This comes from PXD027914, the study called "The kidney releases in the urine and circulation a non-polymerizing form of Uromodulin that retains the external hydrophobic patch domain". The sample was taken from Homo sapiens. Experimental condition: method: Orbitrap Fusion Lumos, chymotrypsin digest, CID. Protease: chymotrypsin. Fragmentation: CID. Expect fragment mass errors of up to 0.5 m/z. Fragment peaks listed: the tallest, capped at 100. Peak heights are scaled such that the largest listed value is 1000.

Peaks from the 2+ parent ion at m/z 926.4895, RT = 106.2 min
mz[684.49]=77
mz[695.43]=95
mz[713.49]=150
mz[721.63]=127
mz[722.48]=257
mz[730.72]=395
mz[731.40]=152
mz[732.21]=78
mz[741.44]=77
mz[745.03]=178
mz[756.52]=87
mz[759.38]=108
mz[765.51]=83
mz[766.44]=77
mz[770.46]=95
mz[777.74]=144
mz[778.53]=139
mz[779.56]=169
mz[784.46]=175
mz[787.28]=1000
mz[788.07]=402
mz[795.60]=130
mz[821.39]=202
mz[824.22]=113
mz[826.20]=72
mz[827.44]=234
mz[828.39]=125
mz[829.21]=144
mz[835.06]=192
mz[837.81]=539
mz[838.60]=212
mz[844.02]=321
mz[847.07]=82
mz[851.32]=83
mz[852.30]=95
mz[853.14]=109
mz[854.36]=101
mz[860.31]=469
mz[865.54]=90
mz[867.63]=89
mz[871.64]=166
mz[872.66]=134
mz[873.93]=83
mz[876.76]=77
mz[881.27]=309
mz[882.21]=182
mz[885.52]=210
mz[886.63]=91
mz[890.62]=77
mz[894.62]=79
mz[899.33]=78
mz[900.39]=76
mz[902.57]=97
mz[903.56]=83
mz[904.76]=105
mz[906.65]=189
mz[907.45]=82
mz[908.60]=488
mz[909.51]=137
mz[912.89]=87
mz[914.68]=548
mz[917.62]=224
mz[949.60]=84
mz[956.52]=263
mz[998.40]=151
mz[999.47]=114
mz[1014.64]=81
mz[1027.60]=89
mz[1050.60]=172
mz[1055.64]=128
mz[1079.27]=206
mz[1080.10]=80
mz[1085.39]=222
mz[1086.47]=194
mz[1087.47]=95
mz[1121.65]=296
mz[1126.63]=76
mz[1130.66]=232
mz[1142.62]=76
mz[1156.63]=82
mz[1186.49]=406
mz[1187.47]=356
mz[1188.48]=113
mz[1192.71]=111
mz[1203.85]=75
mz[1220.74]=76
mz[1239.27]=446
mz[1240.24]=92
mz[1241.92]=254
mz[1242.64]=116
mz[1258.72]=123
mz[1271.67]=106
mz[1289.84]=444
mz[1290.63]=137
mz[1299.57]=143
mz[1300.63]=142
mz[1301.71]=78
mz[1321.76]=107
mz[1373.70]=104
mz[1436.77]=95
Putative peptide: STQVDTVATKVKDALEF
Posterior probability: 99%
Chemical formula: C81H134N20O29 | Theoretical neutral mass: 1850.9626 Da | Explained intensity: 18% | Protein's organism: Homo sapiens | Neutral mass: 1850.964 Da | Residues the ladder does not order: S1-V4, A14-E16
Matched peaks: 722.48 (y6), 821.39 (y7), 949.60 (y8), 1050.60 (y9), 1121.65 (y10), 1220.74 (y11), 1321.76 (y12), 1436.77 (y13), 731.40 (b7), 1130.66 (b11), 1258.72 (b12), 1373.70 (b13), 844.02 (b16++), 1203.85 (y11-NH3), 784.46 (b8-H2O), 885.52 (b9-H2O), 917.62 (precursor-H2O++), 732.21 (b7 M+1), 886.63 (b9-H2O M+1)